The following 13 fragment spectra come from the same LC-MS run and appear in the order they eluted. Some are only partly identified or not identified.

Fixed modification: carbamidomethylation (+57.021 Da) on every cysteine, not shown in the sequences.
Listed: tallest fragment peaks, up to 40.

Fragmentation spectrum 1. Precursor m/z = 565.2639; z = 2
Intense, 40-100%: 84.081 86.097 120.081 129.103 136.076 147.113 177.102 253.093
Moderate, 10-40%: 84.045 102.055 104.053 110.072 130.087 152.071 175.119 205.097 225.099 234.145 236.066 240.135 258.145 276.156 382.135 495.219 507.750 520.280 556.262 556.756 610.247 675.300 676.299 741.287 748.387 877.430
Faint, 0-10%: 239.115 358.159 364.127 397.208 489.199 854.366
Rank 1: DHEIDMIEK
Probability correct: 99%
Formula: C47H76N12O18S
Calculated mass: 1128.5121 Da
Explained intensity: 67%
Bond coverage: 8 of 8
Species: Anaerostipes caccae
Neutral mass: 1128.513 Da
Order not fixed by the main ion series: none
Matched peaks:
- Imm-E-18, 84.045
- Imm-K-17, 84.081
- Imm-L/I, 86.097
- Imm-E, 102.055
- Imm-M, 104.053
- Imm-H, 110.072
- y1-18, 129.103
- y1-17, 130.087
- y1, 147.113
- a2, 225.099
- b2, 253.093
- y2-18, 258.145
- y2, 276.156
- EID internal, 358.159
- b3-18, 364.127
- b3, 382.135
- EIDM internal, 489.199
- b4, 495.219
- y8^2, 507.750
- y4, 520.280
- parent-18^2, 556.262
- parent-17^2, 556.756
- b5, 610.247
- b6, 741.287
- y6, 748.387
- b7, 854.366
- y7, 877.430

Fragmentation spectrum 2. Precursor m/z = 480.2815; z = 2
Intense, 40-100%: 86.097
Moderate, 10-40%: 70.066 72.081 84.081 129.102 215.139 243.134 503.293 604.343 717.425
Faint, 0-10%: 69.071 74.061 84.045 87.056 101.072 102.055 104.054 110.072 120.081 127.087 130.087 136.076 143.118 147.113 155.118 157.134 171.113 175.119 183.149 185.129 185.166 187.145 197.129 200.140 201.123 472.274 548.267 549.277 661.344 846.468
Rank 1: IEITGGTIR
Probability correct: 99%
Formula: C41H74N12O14
Calculated mass: 958.5447 Da
Explained intensity: 59%
Bond coverage: 5 of 8
Species: Anaerostipes caccae
Neutral mass: 958.548 Da
Order not fixed by the main ion series: G5-I8
Matched peaks:
- Imm-T, 74.061
- Imm-E-18, 84.045
- Imm-L/I, 86.097
- Imm-E, 102.055
- y1, 175.119
- a2, 215.139
- b2, 243.134
- y5, 503.293
- y6, 604.343
- y7, 717.425
- y8, 846.468

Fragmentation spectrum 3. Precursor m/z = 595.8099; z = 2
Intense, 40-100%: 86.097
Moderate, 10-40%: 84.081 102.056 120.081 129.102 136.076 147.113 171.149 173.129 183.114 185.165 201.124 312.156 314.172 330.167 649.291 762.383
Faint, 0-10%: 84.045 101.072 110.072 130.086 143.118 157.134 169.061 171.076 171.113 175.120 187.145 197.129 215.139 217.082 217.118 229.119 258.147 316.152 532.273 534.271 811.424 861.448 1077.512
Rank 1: LSEVLDQMQK
Probability correct: 99%
Formula: C50H87N13O18S
Calculated mass: 1189.6013 Da
Explained intensity: 68%
Bond coverage: 7 of 9
Species: Anaerostipes caccae
Neutral mass: 1189.605 Da
Order not fixed by the main ion series: Q7-Q9
Matched peaks:
- Imm-E-18, 84.045
- Imm-K-17, 84.081
- Imm-L/I, 86.097
- Imm-Q, 101.072
- Imm-E, 102.056
- y1-18, 129.102
- y1-17, 130.086
- y1, 147.113
- a2, 173.129
- b2-18, 183.114
- b2, 201.124
- SE internal, 217.082
- EV internal, 229.119
- y2-17, 258.147
- b3-18, 312.156
- y5-18^2, 316.152
- b3, 330.167
- y4, 534.271
- y5, 649.291
- y6, 762.383
- y7, 861.448
- y9, 1077.512

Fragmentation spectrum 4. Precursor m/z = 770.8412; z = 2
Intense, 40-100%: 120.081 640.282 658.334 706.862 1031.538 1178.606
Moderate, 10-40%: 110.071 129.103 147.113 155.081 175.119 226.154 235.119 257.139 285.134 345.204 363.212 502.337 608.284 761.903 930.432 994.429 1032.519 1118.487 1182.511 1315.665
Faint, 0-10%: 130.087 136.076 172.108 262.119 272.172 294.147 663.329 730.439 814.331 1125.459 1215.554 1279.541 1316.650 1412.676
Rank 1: GGFPGMGGNMNNLM(+15.99)K
Probability correct: 75%
Lower-ranked matches: GGFPGMGGNM(+15.99)NNLMK (prob. 10%)
Too few site-determining ions to place the modification firmly.
Species: Anaerostipes caccae
Neutral mass: 1539.668 Da
Matched peaks for the first candidate:
- Imm-F, 120.081
- y1-18, 129.103
- y1-17, 130.087
- y1, 147.113
- b3, 262.119
- y2, 294.147
- y12-64^2, 608.284
- y12^2, 640.282
- y9, 994.429
- y11, 1182.511
- y12-64, 1215.554
- y12, 1279.541
Further peaks fit a co-eluting peptide: KPHFGEDLDLITR, 2+, precursor 770.91. Ions: y1 175.119, b2 226.154, b3 363.212, y4 502.337, y9 1031.538, y10 1178.606, y11 1315.665

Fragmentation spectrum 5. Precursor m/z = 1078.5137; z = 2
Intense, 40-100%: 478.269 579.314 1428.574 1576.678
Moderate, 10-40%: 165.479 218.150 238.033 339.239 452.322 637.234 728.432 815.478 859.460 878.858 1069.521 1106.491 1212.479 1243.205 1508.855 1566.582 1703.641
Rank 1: KPLLEFSGACAGCGETPYAK
Probability correct: 90%
Formula: C94H146N24O30S2
Calculated mass: 2155.0078 Da
Explained intensity: 50%
Bond coverage: 7 of 19
Species: Anaerostipes caccae
Neutral mass: 2155.013 Da
Order not fixed by the main ion series: K1-L3, E5-F6, G8-E15, P17-Y18, A19-K20
Matched peaks:
- y2, 218.150
- b3, 339.239
- b4, 452.322
- y4, 478.269
- y5, 579.314
- b6, 728.432
- b7, 815.478
- parent-18^2, 1069.521
- y14, 1428.574

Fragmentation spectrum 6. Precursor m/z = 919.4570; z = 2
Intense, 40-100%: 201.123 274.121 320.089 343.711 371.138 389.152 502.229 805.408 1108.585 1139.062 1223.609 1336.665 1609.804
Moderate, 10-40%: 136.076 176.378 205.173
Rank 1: EVCLLDQAYVKAEDGK
Probability correct: 90%
Formula: C79H128N20O28S
Calculated mass: 1836.8928 Da
Explained intensity: 70%
Bond coverage: 5 of 15
Species: Anaerostipes caccae
Neutral mass: 1836.899 Da
Order not fixed by the main ion series: E1-V2, Q7-K16
Matched peaks:
- Imm-Y, 136.076
- a2, 201.123
- b3-18, 371.138
- b3, 389.152
- b4, 502.229
- y14^2, 805.408
- y10, 1108.585
- y11, 1223.609
- y12, 1336.665
- y14, 1609.804

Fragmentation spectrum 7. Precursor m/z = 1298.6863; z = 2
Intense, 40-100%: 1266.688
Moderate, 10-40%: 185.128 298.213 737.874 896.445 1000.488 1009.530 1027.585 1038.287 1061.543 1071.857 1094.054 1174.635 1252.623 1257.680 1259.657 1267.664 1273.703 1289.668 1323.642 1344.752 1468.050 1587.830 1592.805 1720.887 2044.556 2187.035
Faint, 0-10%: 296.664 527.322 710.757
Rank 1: ALILTGAGDKSFVAGADIAEM(+15.99)STLTK
Probability correct: 90%
Formula: C113H190N28O39S
Calculated mass: 2595.3466 Da
Explained intensity: 64%
Bond coverage: 8 of 25
Species: Anaerostipes caccae
Neutral mass: 2595.358 Da
Order not fixed by the main ion series: A1-L2, L4-S11, G15-D17, A19-K26
Matched peaks:
- b2, 185.128
- b3, 298.213
- y8, 896.445
- y9, 1009.530
- b11, 1027.585
- b12, 1174.635
- y12, 1252.623
- parent-64^2, 1266.688
- b13, 1273.703
- parent-18^2, 1289.668
- y13, 1323.642
- b14, 1344.752
- b17, 1587.830

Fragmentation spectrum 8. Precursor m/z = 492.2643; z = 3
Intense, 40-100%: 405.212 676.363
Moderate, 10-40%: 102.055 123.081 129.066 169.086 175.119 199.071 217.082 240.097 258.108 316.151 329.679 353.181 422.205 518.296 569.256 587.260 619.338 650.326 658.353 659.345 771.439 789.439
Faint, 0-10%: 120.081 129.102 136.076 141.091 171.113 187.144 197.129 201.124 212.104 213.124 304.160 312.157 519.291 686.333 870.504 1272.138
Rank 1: EQLSEVLGTLTER
Probability correct: 99%
Formula: C62H107N17O24
Calculated mass: 1473.7675 Da
Explained intensity: 76%
Bond coverage: 9 of 12
Species: Anaerostipes caccae
Neutral mass: 1473.771 Da
Order not fixed by the main ion series: E1-Q2, L3-E5
Matched peaks:
- a1, 102.055
- LG internal, 171.113
- y1, 175.119
- SE-18 internal, 199.071
- LS internal, 201.124
- SE internal, 217.082
- b2-18, 240.097
- b2, 258.108
- y2, 304.160
- SEV internal, 316.151
- y6-18^2, 329.679
- b3-18, 353.181
- y3, 405.212
- y4, 518.296
- b5-18, 569.256
- b5, 587.260
- y5, 619.338
- y6-18, 658.353
- y6-17, 659.345
- y6, 676.363
- b6, 686.333
- y7-18, 771.439
- y7, 789.439
- y8-18, 870.504

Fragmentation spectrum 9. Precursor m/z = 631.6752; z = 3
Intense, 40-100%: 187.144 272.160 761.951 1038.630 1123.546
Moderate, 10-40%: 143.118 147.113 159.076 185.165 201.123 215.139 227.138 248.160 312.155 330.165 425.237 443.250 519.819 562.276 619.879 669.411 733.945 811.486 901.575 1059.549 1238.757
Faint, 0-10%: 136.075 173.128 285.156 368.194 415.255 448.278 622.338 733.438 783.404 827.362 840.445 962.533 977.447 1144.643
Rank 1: TLLDTLIPAKDAFM(+15.99)EAK
Probability correct: 90%
Formula: C85H141N19O27S
Calculated mass: 1891.9965 Da
Explained intensity: 42%
Bond coverage: 6 of 16
Species: Anaerostipes caccae
Neutral mass: 1892.004 Da
Order not fixed by the main ion series: T1-L2, T5-I7, P8-K10, D11-A16
Matched peaks:
- y1, 147.113
- a2, 187.144
- y2-17, 201.123
- b2, 215.139
- y3-17, 330.165
- a4, 415.255
- b4-18, 425.237
- b4, 443.250
- y10^2, 562.276
- y14^2, 783.404
- y7, 827.362
- y10-64, 1059.549
- y10, 1123.546
Further peaks fit a co-eluting peptide: TGLVGGAVSIHGGIILSITK, 3+, precursor 631.71. Ions: b2 159.076, y2 248.160, b3 272.160, y4 448.278, y9 901.575, y10 1038.630

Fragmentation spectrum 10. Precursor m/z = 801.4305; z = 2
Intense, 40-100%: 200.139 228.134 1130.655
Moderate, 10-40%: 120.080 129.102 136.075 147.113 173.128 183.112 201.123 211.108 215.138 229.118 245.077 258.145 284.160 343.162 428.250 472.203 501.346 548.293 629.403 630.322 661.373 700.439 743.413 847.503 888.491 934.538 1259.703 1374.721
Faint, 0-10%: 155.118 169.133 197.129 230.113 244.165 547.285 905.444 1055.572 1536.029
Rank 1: NLDEPVSFAQLLQK
Probability correct: 99%
Formula: C72H116N18O23
Calculated mass: 1600.8461 Da
Explained intensity: 76%
Bond coverage: 9 of 13
Species: Anaerostipes caccae
Neutral mass: 1600.846 Da
Order not fixed by the main ion series: N1-L2, P5-V6, L11-Q13
Matched peaks:
- Imm-F, 120.080
- y1-18, 129.102
- y1, 147.113
- PV-28 internal, 169.133
- PV internal, 197.129
- a2, 200.139
- LD-28 internal, 201.123
- b2-17, 211.108
- b2, 228.134
- LD internal, 229.118
- DE internal, 245.077
- y2-17, 258.145
- PVS internal, 284.160
- b3, 343.162
- b4, 472.203
- y4, 501.346
- y5, 629.403
- PVSFAQ internal, 630.322
- y6, 700.439
- y7, 847.503
- y8, 934.538
- y10, 1130.655
- y11, 1259.703
- y12, 1374.721

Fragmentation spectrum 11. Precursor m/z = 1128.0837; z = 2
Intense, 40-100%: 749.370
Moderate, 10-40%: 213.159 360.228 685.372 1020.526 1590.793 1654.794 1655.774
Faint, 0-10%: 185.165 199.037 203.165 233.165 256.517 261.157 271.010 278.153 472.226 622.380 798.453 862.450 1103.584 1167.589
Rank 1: VLFLQGGASSQFSAIPM(+15.99)NLMK
Probability correct: 80%
Lower-ranked matches: VLFLQGGASSQFSAIPMNLM(+15.99)K (prob. 10%)
Too few site-determining ions to place the modification firmly.
Species: Anaerostipes caccae
Neutral mass: 2254.153 Da
Matched peaks for the first candidate:
- a2, 185.165
- b2, 213.159
- y2, 278.153
- b3, 360.228
- y6-64, 685.372
- y6, 749.370
- y7-64, 798.453
- y7, 862.450
- y9, 1020.526
- y10-64, 1103.584
- y10, 1167.589
- y16-64, 1590.793
- y16, 1654.794

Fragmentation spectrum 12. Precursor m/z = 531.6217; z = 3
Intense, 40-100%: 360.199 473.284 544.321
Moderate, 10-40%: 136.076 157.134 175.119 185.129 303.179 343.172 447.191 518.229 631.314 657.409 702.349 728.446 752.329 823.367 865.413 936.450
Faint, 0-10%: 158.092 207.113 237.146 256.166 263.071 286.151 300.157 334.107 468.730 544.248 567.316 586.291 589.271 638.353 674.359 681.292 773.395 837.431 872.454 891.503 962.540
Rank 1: ALDM(+15.99)ALAYALAIGGAR
Probability correct: 99%
Formula: C70H117N19O21S
Calculated mass: 1591.8392 Da
Explained intensity: 91%
Bond coverage: 13 of 15
Species: Anaerostipes caccae
Neutral mass: 1591.843 Da
Order not fixed by the main ion series: A1-L2, G14-A15
Matched peaks:
- Imm-Y, 136.076
- a2, 157.134
- y1-17, 158.092
- y1, 175.119
- b2, 185.129
- y5^2, 237.146
- ALA internal, 256.166
- DM(+15.99) internal, 263.071
- y3-17, 286.151
- b3, 300.157
- y3, 303.179
- DM(+15.99)A internal, 334.107
- y4-17, 343.172
- y4, 360.199
- b4, 447.191
- y5, 473.284
- b5, 518.229
- y6, 544.321
- b6-64, 567.316
- b6, 631.314
- b7-64, 638.353
- y7, 657.409
- a7, 674.359
- b7, 702.349
- y8, 728.446
- b8, 865.413
- b9-64, 872.454
- y9, 891.503
- b9, 936.450
- y10, 962.540

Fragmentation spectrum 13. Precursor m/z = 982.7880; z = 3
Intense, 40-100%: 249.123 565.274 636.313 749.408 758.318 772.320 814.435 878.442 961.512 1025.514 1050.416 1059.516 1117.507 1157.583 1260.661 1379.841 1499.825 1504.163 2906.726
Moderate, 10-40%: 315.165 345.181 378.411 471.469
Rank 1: EHYDNIYDIDTATAGELFELAAM(+15.99)TAR
Probability correct: 90%
Formula: C128H192N32O46S
Calculated mass: 2945.3389 Da
Explained intensity: 49%
Bond coverage: 7 of 25
Species: Anaerostipes caccae
Neutral mass: 2945.342 Da
Order not fixed by the main ion series: E1-I6, Y7-D8, I9-L17, A22-R26
Matched peaks:
- y5, 565.274
- y6, 636.313
- y7, 749.408
- b6, 772.320
- y8, 878.442
- y9-64, 961.512
- y9, 1025.514
- b8, 1050.416
- y12-64, 1260.661

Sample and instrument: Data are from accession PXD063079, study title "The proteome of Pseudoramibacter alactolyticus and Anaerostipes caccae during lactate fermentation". Organisms in this study: Anaerostipes caccae and Pseudoramibacter alactolyticus. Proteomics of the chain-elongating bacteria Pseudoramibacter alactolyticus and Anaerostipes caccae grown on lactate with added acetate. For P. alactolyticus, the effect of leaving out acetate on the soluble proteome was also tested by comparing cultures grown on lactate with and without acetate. Conditions of this sample: material: cells; time: mid-exponential phase. The enzyme used for digestion was trypsin. Acquisition details: instrument Q Exactive, fragmentation HCD.